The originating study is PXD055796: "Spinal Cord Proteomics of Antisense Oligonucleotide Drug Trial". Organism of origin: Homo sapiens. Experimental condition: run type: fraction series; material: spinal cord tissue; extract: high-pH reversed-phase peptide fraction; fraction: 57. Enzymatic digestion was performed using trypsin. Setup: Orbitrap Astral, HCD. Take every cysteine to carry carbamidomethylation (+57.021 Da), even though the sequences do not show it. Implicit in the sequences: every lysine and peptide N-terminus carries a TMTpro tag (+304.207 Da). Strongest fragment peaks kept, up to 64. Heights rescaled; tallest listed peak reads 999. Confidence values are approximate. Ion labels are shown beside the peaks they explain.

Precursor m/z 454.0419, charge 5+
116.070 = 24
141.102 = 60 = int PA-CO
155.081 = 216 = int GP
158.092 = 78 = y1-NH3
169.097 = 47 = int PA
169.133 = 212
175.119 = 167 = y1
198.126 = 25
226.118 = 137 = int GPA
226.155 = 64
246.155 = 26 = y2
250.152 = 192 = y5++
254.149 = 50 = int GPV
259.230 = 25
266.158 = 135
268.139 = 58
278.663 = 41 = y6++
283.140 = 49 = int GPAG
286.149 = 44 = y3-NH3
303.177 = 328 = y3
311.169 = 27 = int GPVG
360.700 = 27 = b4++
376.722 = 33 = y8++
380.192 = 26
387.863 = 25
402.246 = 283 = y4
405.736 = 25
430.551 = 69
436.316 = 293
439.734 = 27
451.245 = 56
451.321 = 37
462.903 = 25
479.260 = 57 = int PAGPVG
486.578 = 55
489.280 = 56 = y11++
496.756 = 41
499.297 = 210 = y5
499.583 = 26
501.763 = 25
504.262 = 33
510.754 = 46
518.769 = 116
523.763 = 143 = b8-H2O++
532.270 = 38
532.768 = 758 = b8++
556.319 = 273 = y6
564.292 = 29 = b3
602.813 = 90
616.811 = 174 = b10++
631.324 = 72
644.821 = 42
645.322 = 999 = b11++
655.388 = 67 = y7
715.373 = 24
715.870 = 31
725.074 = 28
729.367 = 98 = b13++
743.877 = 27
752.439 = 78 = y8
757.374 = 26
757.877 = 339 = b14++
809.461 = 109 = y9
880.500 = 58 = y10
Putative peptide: SGDRGETGPAGPAGPVGPVGAR 0.99
Formula: C89[13C]7H157N29[15N]2O32
Calculated mass: 2265.1786 Da
Precursor error: -2.4 ppm
Share of listed intensity explained: 74%
Protein: Collagen alpha-1(I) chain (COL1A1, P02452)
Protein positions: 1063-1084
Species: Homo sapiens
Measured neutral mass: 2265.173 Da